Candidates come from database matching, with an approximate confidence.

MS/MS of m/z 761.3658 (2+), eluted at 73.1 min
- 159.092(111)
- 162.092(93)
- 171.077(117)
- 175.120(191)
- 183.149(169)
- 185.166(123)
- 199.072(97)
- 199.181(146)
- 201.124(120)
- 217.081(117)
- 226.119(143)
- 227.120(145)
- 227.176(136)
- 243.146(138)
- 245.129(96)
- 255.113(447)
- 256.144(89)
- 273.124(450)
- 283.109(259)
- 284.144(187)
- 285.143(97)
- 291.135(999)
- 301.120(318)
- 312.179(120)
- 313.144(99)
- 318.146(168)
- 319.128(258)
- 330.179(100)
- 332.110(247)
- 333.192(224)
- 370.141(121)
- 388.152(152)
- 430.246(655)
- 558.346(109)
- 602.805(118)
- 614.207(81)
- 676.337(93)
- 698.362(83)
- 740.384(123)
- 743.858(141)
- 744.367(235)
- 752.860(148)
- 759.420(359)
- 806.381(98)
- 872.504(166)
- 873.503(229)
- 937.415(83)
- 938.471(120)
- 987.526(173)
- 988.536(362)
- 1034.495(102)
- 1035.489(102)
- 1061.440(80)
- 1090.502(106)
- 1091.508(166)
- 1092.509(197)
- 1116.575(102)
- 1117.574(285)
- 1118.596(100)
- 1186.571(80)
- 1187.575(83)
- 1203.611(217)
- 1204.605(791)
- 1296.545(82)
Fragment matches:
m/z 333.192: y2
m/z 430.246: y3
m/z 558.346: y4
m/z 759.420: y6
m/z 872.504: y7
m/z 987.526: y8
m/z 1116.575: y9
m/z 1203.611: y10
m/z 319.128: b2
m/z 1092.509: b9
m/z 1186.571: y10-NH3
m/z 301.120: b2-H2O
m/z 388.152: b3-H2O
m/z 291.135: a2
m/z 752.860: precursor-NH3²⁺
m/z 330.179: internal SNK
m/z 332.110: internal SED
m/z 159.092: Imm-W
m/z 1187.575: y10-NH3 M+1
Candidate: (+42.01)-EFSEDISNKPWK (confidence 65%)

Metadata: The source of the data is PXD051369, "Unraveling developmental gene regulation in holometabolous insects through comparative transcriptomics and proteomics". Organism of origin: Bombyx mori. The protein sample was treated with trypsin for digestion. The fragmentation method was HCD, and the measurements were made on Orbitrap Exploris 480.